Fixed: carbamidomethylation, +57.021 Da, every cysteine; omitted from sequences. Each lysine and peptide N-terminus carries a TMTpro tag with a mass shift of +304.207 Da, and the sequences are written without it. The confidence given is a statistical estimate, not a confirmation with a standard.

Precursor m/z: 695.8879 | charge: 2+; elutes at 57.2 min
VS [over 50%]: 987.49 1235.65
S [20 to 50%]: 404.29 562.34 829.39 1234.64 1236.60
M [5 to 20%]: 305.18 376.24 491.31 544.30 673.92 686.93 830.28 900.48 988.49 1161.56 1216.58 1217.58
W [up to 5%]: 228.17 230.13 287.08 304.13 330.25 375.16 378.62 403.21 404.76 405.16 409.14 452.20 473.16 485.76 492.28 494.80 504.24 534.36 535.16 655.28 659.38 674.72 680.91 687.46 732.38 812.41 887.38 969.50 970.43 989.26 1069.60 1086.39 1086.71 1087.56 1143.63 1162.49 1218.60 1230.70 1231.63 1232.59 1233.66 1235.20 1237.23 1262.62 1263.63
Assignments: y2 +ER at 304.13; y3 +V at 403.21; y4 +T at 504.24; y6 +PM at 732.38; y7 +P at 829.39; y8 +A at 900.48; y9 +S at 987.49; b1 +V at 404.29; b2 +S at 491.31; b3 +A at 562.34; b6 +PPM at 887.38; b8 +TV at 1087.56; b9 +E at 1216.58; y7-NH3 at 812.41; b3-H2O at 544.30; a1 at 376.24; a3 at 534.36; precursor-H2O++ at 686.93; b2 iso1 at 492.28; y7 iso1 at 830.28; b9 iso1 at 1217.58
Best hit: VSAPPMTVER
Certainty: 0.99
Elemental formula: C54[13C]7H104N14[15N]2O18S; Calculated mass: 1389.7611 Da; Share of listed intensity explained: 48%; Cleavages seen: 8 of 9; Protein: FAD-binding protein (KY5_6674, A0A291QJE3); Location: 419-428; Taxon: Streptomyces formicae; Observed mass: 1389.761 Da

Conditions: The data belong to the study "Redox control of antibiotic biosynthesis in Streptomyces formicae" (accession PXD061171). The sample is from Streptomyces formicae. Cleavage enzyme: trypsin. Measured on Orbitrap Eclipse (CID). The fragment scans are low resolution (about ±0.5 m/z).